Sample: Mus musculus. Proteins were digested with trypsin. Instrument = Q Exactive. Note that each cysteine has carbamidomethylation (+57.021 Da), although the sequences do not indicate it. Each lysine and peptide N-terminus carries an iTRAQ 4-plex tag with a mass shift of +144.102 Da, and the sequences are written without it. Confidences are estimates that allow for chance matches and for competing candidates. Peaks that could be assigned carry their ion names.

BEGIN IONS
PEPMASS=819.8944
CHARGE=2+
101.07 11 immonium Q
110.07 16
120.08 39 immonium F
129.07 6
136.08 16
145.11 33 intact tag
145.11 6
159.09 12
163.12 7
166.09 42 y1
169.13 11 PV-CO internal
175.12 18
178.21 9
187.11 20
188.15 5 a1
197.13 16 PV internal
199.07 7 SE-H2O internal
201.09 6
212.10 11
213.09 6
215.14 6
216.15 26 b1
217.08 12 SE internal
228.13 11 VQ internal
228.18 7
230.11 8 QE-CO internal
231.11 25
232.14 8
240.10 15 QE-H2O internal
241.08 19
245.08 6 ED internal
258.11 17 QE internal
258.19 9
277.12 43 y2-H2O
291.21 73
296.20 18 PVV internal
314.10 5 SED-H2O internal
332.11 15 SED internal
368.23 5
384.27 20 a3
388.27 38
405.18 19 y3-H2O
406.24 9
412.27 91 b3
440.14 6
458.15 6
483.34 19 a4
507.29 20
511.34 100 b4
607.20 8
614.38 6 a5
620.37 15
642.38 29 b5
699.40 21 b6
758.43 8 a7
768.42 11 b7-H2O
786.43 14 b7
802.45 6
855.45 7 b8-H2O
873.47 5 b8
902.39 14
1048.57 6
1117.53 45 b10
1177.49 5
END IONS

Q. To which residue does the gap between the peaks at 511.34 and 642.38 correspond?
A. The gap comes to 131.04. The residue that fits is methionine (M), residue mass 131.04.

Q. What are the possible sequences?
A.
* APVVMGSSEDVQEF [firm]

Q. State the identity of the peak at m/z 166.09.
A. Peak at m/z 166.09, assigned y1: the last residue (F), charge 1+.

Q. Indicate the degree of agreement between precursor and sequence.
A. By calculation the m/z is 819.8937, which means an error of +0.8 ppm.

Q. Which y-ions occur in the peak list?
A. y1.